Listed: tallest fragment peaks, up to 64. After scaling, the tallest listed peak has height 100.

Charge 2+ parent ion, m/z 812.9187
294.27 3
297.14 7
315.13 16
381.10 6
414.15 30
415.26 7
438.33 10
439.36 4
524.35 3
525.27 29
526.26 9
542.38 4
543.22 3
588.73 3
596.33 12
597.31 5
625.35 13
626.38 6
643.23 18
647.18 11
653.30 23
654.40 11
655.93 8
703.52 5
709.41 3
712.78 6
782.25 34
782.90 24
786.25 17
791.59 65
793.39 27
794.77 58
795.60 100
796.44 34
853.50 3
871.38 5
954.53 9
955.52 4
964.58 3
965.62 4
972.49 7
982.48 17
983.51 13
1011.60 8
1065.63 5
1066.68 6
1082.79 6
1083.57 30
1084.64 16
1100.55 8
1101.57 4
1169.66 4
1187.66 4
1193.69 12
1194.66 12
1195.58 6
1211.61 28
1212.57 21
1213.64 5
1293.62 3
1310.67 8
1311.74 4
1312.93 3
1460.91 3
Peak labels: no assignments
Hits: none found

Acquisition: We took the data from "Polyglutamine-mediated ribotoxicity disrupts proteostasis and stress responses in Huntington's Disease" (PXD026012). Species listed for the study: Homo sapiens and Mus musculus. Recorded for this sample: method: CID, ion trap MS/MS peak list (MaxQuant). Enzyme: trypsin. Fragment tolerance: 0.5 m/z.